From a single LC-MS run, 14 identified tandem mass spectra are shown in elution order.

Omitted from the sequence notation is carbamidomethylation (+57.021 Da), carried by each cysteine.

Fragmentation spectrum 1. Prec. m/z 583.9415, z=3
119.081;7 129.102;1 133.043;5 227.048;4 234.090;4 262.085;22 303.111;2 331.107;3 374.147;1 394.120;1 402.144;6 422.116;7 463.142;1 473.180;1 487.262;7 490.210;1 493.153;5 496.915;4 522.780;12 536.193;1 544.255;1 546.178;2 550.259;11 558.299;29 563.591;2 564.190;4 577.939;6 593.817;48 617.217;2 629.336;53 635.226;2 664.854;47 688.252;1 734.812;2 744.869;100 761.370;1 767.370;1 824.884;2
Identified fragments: imm. C(cam) at 133.043; a2 at 234.090; b2 at 262.085; int(CAA) at 303.111; int(CAAA) at 374.147; a3 at 394.120; b3 at 422.116; int(CCAA) at 463.142; y10++ at 487.262; b4 at 493.153; y16+++ at 496.915; y11++ at 522.780; a5 at 536.193; b5-H2O at 546.178; y17+++ at 550.259; y12++ at 558.299; b5 at 564.190; precursor-H2O+++ at 577.939; y13++ at 593.817; b6-H2O at 617.217; y14++ at 629.336; b6 at 635.226; y15++ at 664.854; b7-H2O at 688.252; y16++ at 744.869; y17++ at 824.884
Peptide call: TCCAAAAAPSAARSASAR - 0.90
Mass error: -1.1 ppm
Matched intensity: 92%
Bonds covered: 8 of 17
Stretches of unproven order: P9-R18

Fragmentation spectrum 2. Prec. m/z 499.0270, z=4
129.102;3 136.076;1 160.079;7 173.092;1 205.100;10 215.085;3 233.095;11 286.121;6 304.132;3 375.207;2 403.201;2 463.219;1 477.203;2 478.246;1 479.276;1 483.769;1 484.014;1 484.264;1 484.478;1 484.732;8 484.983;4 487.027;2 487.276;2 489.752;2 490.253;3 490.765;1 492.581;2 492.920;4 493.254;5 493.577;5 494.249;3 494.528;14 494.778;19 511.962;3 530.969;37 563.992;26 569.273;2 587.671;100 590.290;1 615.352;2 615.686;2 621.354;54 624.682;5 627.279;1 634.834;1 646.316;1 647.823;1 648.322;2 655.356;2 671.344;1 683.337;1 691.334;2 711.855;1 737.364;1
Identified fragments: int(TA) at 173.092; a2 at 205.100; b2-H2O at 215.085; b2 at 233.095; b3-H2O at 286.121; b3 at 304.132; a4 at 375.207; b4 at 403.201; int(QAQR) at 484.264; precursor-H2O++++ at 494.528; precursor-H2O++++ 13C at 494.778; y13+++ at 511.962; y14+++ at 530.969; y15+++ at 563.992; y16+++ at 587.671; y17+++ at 621.354; b13++ at 655.356
Peptide call: MTAVGVQAQRPLGQRQPR - 0.90
Mass error: -0.5 ppm
Matched intensity: 77%
Bonds covered: 6 of 17
Stretches of unproven order: V6-G13, Q14-R18

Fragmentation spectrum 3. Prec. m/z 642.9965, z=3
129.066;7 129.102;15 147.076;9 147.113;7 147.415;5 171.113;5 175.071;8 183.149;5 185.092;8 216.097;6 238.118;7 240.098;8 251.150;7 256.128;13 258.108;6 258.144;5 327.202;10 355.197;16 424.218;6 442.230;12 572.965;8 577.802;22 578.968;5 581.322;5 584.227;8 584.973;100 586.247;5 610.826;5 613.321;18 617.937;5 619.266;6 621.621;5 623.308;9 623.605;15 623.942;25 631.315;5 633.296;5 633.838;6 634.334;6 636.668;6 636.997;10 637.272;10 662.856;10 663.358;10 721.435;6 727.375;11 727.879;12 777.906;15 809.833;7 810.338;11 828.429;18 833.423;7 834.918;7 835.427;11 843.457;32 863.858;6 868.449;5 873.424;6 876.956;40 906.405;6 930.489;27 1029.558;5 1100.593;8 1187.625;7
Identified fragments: y1-H2O at 129.102; a2 at 147.076; y1 at 147.113; b2 at 175.071; y16+++ at 584.973; precursor-H2O+++ at 636.997; y12++ at 662.856; y12++ 13C at 663.358; y7 at 721.435; y13++ at 727.375; y13++ 13C at 727.879; y14++ at 777.906; y15++ at 828.429; y16-NH3++ at 868.449; y16++ at 876.956
Peptide call: SSPTTELRCSSPGVHAIK - 0.90
Mass error: +2.5 ppm
Matched intensity: 38%
Bonds covered: 7 of 17
Stretches of unproven order: L7-S11, P12-I17

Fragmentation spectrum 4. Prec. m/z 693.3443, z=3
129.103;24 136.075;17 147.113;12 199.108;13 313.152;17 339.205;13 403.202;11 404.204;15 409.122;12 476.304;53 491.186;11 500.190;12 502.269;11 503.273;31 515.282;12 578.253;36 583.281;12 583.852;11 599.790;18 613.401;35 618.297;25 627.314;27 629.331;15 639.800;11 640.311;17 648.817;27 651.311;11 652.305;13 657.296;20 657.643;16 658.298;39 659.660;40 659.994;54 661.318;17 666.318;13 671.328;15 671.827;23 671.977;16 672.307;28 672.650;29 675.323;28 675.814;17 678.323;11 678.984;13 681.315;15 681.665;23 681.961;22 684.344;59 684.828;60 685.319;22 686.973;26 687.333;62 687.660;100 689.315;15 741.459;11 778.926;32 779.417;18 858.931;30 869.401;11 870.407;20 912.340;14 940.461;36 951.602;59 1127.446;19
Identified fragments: y1-H2O at 129.103; imm. Y at 136.075; y1 at 147.113; b2 at 199.108; int(SQP) at 313.152; int(QPL) at 339.205; y8++ at 476.304; y10++ at 583.852; y5 at 613.401; y16+++ at 627.314; y17+++ at 659.660; y17+++ 13C at 659.994; precursor-H2O+++ at 687.333; precursor-NH3+++ at 687.660; y6 at 741.459; y14++ at 778.926; y15++ at 858.931; b8 at 912.340; y16++ at 940.461; y8 at 951.602; b10 at 1127.446
Peptide call: TPYCSSSESQPLQPQKIK - 0.90
Mass error: -1.9 ppm
Matched intensity: 44%
Bonds covered: 9 of 17
Stretches of unproven order: S5-E8, S9-Q10, P11-L12, P14-I17

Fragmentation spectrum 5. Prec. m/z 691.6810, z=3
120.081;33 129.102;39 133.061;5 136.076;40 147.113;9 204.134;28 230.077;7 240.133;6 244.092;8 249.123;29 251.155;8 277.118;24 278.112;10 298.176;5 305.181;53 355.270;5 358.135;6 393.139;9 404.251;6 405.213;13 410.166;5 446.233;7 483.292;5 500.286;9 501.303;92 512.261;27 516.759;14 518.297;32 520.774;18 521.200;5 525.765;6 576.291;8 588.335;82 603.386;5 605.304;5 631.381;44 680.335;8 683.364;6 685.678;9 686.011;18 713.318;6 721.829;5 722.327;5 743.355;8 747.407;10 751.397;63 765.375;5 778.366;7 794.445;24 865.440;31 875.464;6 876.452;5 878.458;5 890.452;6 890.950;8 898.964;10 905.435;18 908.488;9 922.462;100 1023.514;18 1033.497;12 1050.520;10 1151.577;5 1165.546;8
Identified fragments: imm. F at 120.081; y1-H2O at 129.102; imm. Y at 136.076; y1 at 147.113; y2 at 204.134; int(ND) at 230.077; int(DQ) at 244.092; a2 at 249.123; y5++ at 251.155; b2 at 277.118; int(YN) at 278.112; int(PVT) at 298.176; y3 at 305.181; int(KIL) at 355.270; int(NDQ) at 358.135; int(YND) at 393.139; y4 at 404.251; b3 at 405.213; b7-NH3++ at 446.233; y5-H2O at 483.292; b4-H2O at 500.286; y5 at 501.303; b8++ at 512.261; y10-H2O++ at 516.759; b4 at 518.297; int(YNDQ) at 521.200; y10++ at 525.765; b9++ at 576.291; y6 at 588.335; a5 at 603.386; b5 at 631.381; precursor-H2O+++ at 685.678; precursor-NH3+++ at 686.011; y13-NH3++ at 713.318; y13++ at 721.829; y13++ 13C at 722.327; b12++ at 743.355; y7 at 751.397; y14++ at 778.366; b6 at 794.445; y8 at 865.440; y16-NH3++ at 890.452; y16-NH3++ 13C at 890.950; y16++ at 898.964; y9-NH3 at 905.435; b7 at 908.488; y9 at 922.462; b8 at 1023.514; y10-NH3 at 1033.497; y10 at 1050.520; b9 at 1151.577; y11 at 1165.546
Peptide call: FEKILYNDQGNYSPVTGK - 0.99
Mass error: -0.1 ppm
Matched intensity: 93%
Bonds covered: 16 of 17
Stretches of unproven order: F1-E2

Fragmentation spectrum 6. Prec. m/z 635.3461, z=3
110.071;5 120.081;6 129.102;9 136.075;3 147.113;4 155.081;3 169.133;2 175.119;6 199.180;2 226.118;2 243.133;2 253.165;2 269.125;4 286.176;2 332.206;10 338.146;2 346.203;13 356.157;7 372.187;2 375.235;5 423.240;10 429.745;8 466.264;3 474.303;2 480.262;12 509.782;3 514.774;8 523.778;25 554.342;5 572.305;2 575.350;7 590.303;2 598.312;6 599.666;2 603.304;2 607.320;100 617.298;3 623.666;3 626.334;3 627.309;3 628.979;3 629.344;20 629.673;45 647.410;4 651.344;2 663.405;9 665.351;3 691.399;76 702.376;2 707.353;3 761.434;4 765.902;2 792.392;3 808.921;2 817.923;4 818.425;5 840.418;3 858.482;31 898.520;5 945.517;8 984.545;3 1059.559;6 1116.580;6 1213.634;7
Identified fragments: imm. H at 110.071; int(PG) at 155.081; y1 at 175.119; b2-NH3 at 253.165; int(PGN) at 269.125; b7++ at 346.203; int(PGNS) at 356.157; y3 at 375.235; b9++ at 423.240; y7++ at 429.745; y4 at 474.303; b10++ at 480.262; b11-H2O++ at 514.774; b11++ at 523.778; b6 at 554.342; b12++ at 572.305; y5 at 575.350; y11-H2O++ at 598.312; y11++ at 607.320; precursor-H2O+++ at 629.344; precursor-NH3+++ at 629.673; a7 at 663.405; b13++ at 665.351; b7 at 691.399; b14-NH3++ at 707.353; y6 at 761.434; b16++ at 808.921; y16++ at 817.923; y16++ 13C at 818.425; y7 at 858.482; y8 at 945.517; y9 at 1059.559; y10 at 1116.580; y11 at 1213.634
Peptide call: LRVAGGHPGNSPWTVSLR - 0.99
Mass error: -0.6 ppm
Matched intensity: 82%
Bonds covered: 13 of 17
Stretches of unproven order: L1-R2, V3-G6

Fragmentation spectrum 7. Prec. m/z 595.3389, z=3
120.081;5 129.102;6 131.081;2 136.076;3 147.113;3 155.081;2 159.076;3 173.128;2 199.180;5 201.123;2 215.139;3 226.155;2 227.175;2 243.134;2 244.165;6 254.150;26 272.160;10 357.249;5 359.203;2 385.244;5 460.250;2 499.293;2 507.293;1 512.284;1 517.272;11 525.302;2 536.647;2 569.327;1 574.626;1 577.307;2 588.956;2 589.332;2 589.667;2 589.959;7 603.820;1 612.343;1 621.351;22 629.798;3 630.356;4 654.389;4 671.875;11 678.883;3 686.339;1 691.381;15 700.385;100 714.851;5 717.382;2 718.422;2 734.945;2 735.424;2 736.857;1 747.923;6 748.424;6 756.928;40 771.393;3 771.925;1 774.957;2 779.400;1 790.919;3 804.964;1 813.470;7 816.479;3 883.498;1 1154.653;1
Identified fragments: a2 at 131.081; b2 at 159.076; int(SL-CO) at 173.128; int(LI-CO) at 199.180; int(SL) at 201.123; int(LI) at 227.175; a3 at 244.165; b3-H2O at 254.150; b3 at 272.160; a4 at 357.249; y3 at 359.203; b4 at 385.244; y4 at 460.250; b11-H2O++ at 512.284; y5 at 517.272; b6-H2O at 525.302; precursor-H2O+++ at 589.332; precursor-NH3+++ at 589.667; y6-H2O at 612.343; y12++ at 621.351; y6 at 630.356; y13++ at 671.875; y14-H2O++ at 691.381; y14++ at 700.385; y15-H2O++ at 747.923; y15-H2O++ 13C at 748.424; y15++ at 756.928; y16-NH3++ at 804.964; y16++ at 813.470; b9 at 883.498; b12 at 1154.653
Peptide call: ASLIGTPSRASLIGTPSR - 0.99
Mass error: -0.2 ppm
Matched intensity: 79%
Bonds covered: 10 of 17
Stretches of unproven order: A1-S2, P7-R9, A10-L12, P16-R18

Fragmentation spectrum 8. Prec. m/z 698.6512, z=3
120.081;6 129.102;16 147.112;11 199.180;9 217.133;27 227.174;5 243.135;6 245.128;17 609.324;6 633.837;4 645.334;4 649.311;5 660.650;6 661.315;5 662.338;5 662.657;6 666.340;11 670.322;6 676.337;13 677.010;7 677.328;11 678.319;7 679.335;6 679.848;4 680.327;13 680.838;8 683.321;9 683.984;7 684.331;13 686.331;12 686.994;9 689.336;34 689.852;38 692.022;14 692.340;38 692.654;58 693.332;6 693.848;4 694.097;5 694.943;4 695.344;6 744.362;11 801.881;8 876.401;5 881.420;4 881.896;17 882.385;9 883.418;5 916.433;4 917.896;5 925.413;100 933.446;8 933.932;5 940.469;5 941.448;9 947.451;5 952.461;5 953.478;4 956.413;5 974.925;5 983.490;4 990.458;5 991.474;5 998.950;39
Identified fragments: imm. F at 120.081; y1-H2O at 129.102; y1 at 147.112; a2 at 217.133; b2 at 245.128; y12++ at 679.848; precursor-H2O+++ at 692.654; y13++ at 744.362; y14++ at 801.881; y15++ at 881.896; y16++ at 925.413; y17++ at 998.950
Peptide call: PFSCDECGRSFTYVGALK - 0.90
Mass error: -1.4 ppm
Matched intensity: 41%
Bonds covered: 7 of 17
Stretches of unproven order: C7-L17

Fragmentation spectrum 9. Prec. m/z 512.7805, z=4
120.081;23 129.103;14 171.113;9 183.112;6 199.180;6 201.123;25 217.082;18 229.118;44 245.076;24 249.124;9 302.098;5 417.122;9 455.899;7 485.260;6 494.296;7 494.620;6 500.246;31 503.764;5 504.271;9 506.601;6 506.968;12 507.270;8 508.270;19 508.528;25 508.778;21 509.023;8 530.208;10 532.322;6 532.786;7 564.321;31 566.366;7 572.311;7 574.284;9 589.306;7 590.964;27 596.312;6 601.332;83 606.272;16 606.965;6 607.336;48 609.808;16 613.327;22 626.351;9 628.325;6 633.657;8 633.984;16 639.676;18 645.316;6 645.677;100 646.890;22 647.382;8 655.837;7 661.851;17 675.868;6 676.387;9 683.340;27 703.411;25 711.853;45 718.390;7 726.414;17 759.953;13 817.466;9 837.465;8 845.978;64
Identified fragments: y1-H2O at 129.103; a2 at 201.123; int(DE-CO) at 217.082; b2 at 229.118; int(DE) at 245.076; int(DEG) at 302.098; int(DEGD) at 417.122; y4 at 500.246; y13+++ at 506.968; precursor-NH3++++ at 508.528; precursor-NH3++++ 13C at 508.778; b5 at 530.208; y15+++ at 564.321; int(PKVLQ) at 566.366; b11-NH3++ at 589.306; y16+++ at 607.336; y5 at 613.327; y17+++ at 645.677; b12++ at 661.851; y12++ at 703.411; b13++ at 718.390; y6 at 726.414; y13++ at 759.953; y14++ at 817.466; y15-NH3++ at 837.465; y15++ at 845.978
Peptide call: IDEGDINPKVLQLISHEK - 0.99
Mass error: -1.0 ppm
Matched intensity: 55%
Bonds covered: 9 of 17
Stretches of unproven order: N7-Q12, S15-K18

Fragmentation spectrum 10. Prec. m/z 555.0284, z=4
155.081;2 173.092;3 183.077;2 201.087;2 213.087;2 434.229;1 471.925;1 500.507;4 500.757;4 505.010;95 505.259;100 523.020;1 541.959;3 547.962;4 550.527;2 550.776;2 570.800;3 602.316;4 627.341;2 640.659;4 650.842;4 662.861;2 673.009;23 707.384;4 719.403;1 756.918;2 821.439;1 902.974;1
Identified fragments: a2 at 173.092; b2-H2O at 183.077; b2 at 201.087; y10+++ at 434.229; y11+++ at 471.925; y16++++ at 505.010; y16++++ 13C at 505.259; y13+++ at 547.962; precursor-H2O++++ at 550.527; precursor-NH3++++ at 550.776; y14+++ at 602.316; y15+++ at 640.659; y10++ at 650.842; y16+++ at 673.009; y11++ at 707.384; y12++ at 756.918; y13++ at 821.439; y14++ at 902.974
Peptide call: EAPDYEVLSVREQLFHER - 0.90
Mass error: -0.8 ppm
Matched intensity: 91%
Bonds covered: 7 of 17
Stretches of unproven order: E1-A2, S9-R18

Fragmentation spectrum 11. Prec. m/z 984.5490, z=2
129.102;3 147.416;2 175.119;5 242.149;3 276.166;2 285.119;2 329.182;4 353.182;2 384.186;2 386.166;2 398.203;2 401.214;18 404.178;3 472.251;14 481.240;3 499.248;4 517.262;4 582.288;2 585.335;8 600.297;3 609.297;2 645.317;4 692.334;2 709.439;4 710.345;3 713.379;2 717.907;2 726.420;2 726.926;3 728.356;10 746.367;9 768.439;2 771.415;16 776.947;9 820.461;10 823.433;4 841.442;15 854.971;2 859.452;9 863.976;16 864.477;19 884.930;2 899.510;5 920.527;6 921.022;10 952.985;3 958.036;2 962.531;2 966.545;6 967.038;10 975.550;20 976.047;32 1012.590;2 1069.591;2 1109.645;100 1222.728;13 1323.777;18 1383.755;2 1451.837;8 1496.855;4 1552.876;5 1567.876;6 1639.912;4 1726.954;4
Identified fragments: y1 at 175.119; b3 at 242.149; b4 at 329.182; y3-NH3 at 384.186; b5-H2O at 398.203; y3 at 401.214; int(SSTQ) at 404.178; y4 at 472.251; b6-H2O at 499.248; b6 at 517.262; y5 at 585.335; b7 at 645.317; int(PLKWLA) at 709.439; y12-NH3++ at 717.907; y12++ at 726.420; y12++ 13C at 726.926; b8-H2O at 728.356; b8 at 746.367; y13-NH3++ at 768.439; y6 at 771.415; y13++ at 776.947; y14++ at 820.461; b9-H2O at 841.442; y15-H2O++ at 854.971; b9 at 859.452; y15++ at 863.976; y15++ 13C at 864.477; y7 at 899.510; y16++ at 920.527; y16++ 13C at 921.022; precursor-H2O++ at 975.550; precursor-H2O++ 13C at 976.047; y8 at 1012.590; b11 at 1069.591; y9 at 1109.645; y10 at 1222.728; y11 at 1323.777; b13 at 1383.755; y12 at 1451.837; b14 at 1496.855; y13 at 1552.876; b15 at 1567.876; y14 at 1639.912; y15 at 1726.954
Peptide call: GAISSTQTIPLKWLAPER - 0.99
Mass error: -0.3 ppm
Matched intensity: 89%
Bonds covered: 15 of 17
Stretches of unproven order: G1-A2, P16-E17

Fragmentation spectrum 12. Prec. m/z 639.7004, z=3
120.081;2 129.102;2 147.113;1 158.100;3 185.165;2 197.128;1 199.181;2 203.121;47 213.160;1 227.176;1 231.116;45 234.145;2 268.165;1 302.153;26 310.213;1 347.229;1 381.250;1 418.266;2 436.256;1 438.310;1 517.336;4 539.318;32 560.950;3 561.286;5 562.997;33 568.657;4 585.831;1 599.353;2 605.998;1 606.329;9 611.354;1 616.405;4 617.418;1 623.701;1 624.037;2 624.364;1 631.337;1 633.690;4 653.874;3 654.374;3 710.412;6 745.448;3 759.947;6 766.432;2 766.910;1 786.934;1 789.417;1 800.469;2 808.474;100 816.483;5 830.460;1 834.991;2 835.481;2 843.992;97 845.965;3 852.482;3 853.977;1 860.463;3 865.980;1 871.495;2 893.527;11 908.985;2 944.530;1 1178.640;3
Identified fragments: imm. F at 120.081; y1-H2O at 129.102; y1 at 147.113; int(VL-CO) at 185.165; int(PV) at 197.128; a2 at 203.121; int(VL) at 213.160; b2 at 231.116; y2 at 234.145; int(VAP) at 268.165; b3 at 302.153; int(PVL) at 310.213; y3 at 347.229; int(APVL) at 381.250; y4 at 418.266; int(PVLK) at 438.310; y5 at 517.336; y15+++ at 539.318; y16+++ at 562.997; b6 at 611.354; y6 at 616.405; y12++ at 653.874; y12++ 13C at 654.374; y13++ at 710.412; y7 at 745.448; y14++ at 759.947; y15++ at 808.474; y8 at 816.483; y16-H2O++ at 834.991; y16-NH3++ at 835.481; y16++ at 843.992; y17++ at 893.527; y11 at 1178.640
Peptide call: MVAPVLKSFQAEVVALSK - 0.99
Mass error: -0.6 ppm
Matched intensity: 87%
Bonds covered: 15 of 17
Stretches of unproven order: S8-Q10

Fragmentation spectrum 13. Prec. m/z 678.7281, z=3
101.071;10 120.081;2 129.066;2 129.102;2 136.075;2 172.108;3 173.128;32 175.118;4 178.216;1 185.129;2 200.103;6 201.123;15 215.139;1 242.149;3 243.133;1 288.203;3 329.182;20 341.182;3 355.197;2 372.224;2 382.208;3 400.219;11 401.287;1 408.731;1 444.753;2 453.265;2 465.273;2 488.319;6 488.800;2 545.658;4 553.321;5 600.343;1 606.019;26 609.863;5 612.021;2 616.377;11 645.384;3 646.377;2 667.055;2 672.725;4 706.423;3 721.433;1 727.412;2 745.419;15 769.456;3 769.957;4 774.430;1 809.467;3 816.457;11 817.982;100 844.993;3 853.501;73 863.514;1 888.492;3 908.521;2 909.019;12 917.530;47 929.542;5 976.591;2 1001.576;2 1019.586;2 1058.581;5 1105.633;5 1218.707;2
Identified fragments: imm. Q at 101.071; int(QA-CO) at 172.108; a2 at 173.128; y1 at 175.118; int(LA) at 185.129; int(QA) at 200.103; b2 at 201.123; int(LE-CO) at 215.139; int(LQ) at 242.149; int(LE) at 243.133; y2 at 288.203; b3 at 329.182; a4 at 372.224; b4-H2O at 382.208; b4 at 400.219; y3 at 401.287; y7++ at 408.731; y8++ at 465.273; y4 at 488.319; b9++ at 488.800; b10++ at 553.321; b11++ at 609.863; y16+++ at 612.021; y5 at 616.377; b12++ at 645.384; precursor-H2O+++ at 672.725; int(PPRLLE) at 706.423; y6-H2O at 727.412; y6 at 745.419; y13++ at 769.456; y13++ 13C at 769.957; y14-NH3++ at 809.467; y7 at 816.457; y14++ at 817.982; y15-NH3++ at 844.993; y15++ at 853.501; b8 at 863.514; y16-H2O++ at 908.521; y16-NH3++ at 909.019; y16++ at 917.530; y8 at 929.542; b9 at 976.591; y9 at 1058.581; b10 at 1105.633
Peptide call: SLQAPPRLLELAEQSLLR - 0.99
Mass error: -0.4 ppm
Matched intensity: 88%
Bonds covered: 14 of 17
Stretches of unproven order: S1-L2, P6-L8

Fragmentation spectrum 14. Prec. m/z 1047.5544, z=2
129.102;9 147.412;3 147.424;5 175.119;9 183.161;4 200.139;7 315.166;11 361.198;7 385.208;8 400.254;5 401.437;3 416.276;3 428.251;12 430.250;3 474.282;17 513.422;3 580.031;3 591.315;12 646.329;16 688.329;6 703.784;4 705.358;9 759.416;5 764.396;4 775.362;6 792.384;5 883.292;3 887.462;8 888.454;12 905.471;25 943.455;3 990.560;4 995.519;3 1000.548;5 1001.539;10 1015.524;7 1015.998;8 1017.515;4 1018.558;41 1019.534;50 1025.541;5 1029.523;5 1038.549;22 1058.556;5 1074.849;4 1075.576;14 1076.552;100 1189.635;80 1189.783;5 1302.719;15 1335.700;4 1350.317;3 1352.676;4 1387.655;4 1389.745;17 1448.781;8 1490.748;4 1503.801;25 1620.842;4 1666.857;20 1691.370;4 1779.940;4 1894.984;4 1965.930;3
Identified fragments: y1 at 175.119; b2 at 200.139; b3 at 315.166; y2 at 361.198; a4 at 400.254; b4 at 428.251; y3 at 474.282; b5 at 591.315; y5 at 646.329; b6-NH3 at 688.329; b6 at 705.358; y6 at 759.416; a7 at 764.396; b7-NH3 at 775.362; b7 at 792.384; b8-H2O at 887.462; b8-NH3 at 888.454; b8 at 905.471; a9 at 990.560; b9-H2O at 1000.548; b9-NH3 at 1001.539; b9 at 1018.558; y8 at 1019.534; precursor-H2O++ at 1038.549; b10-NH3 at 1058.556; b10 at 1075.576; y9 at 1076.552; y10 at 1189.635; y11 at 1302.719; b12 at 1335.700; y12 at 1389.745; b13 at 1448.781; y13 at 1503.801; b15 at 1620.842; y14 at 1666.857; y15 at 1779.940; y16 at 1894.984
Peptide call: AKDIYNSILGPYLGDIWR - 0.99
Mass error: -0.2 ppm
Matched intensity: 84%
Bonds covered: 14 of 17
Stretches of unproven order: A1-K2, P11-Y12, G14-D15

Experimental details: Experimental condition: run type: standard. MS/MS fragmentation: HCD. Material: synthetic peptides.